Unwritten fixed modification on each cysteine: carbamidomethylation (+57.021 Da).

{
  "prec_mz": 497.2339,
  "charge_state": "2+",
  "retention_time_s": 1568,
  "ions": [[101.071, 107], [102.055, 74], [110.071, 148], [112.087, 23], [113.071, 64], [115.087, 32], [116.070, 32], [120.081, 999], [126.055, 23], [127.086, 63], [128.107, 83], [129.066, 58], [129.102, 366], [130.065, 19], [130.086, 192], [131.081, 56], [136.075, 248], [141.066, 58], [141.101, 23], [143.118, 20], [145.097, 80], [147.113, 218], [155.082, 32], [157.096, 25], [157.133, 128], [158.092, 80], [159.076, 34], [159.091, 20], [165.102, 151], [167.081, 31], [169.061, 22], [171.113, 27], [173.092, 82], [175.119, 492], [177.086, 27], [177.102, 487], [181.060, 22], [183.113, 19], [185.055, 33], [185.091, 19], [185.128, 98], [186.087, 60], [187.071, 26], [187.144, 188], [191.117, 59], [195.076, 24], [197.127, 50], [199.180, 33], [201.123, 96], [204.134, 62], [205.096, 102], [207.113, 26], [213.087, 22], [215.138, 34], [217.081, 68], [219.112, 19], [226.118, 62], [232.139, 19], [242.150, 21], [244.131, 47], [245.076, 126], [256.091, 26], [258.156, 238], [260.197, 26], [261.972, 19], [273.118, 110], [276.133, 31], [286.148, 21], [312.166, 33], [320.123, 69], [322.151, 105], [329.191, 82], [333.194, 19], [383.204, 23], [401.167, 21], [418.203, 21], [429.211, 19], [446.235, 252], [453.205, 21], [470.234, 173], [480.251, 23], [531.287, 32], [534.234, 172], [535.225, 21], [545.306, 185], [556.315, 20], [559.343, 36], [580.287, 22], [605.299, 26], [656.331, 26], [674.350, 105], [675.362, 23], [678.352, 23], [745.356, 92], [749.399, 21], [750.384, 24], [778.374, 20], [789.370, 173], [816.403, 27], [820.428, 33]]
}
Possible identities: {"GFDEVGVDR": "secure"}
Error: -3.1 ppm
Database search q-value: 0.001
Source protein: amino-acid N-acetyltransferase (PHATRDRAFT_10902, B7FUP3)
Species: Phaeodactylum tricornutum
Observed mass: 992.453 Da
Fragment assignments: 175.119 [y1] | 446.235 [y4] | 545.306 [y5] | 674.350 [y6] | 789.370 [y7] | 205.096 [b2] | 320.123 [b3] | 158.092 [y1-NH3] | 273.118 [y2-NH3] | 429.211 [y4-NH3] | 656.331 [y6-H2O] | 177.102 [a2] | 401.167 [int(DEVG)] | 102.055 [imm. E] | 112.087 [imm. R-NH3] | 120.081 [imm. F]

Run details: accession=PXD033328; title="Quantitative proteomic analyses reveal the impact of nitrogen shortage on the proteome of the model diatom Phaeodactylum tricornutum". The sample was prepared from Phaeodactylum tricornutum. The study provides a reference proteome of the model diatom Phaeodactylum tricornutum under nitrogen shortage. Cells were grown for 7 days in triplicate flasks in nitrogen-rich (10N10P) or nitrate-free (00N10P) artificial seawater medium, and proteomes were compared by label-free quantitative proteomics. The sample: strain: Pt1 CCMP2561; material: cells; time: 7 days. Digestion of the proteins employed trypsin. Tandem mass spectra were obtained on Q Exactive HF by means of HCD fragmentation.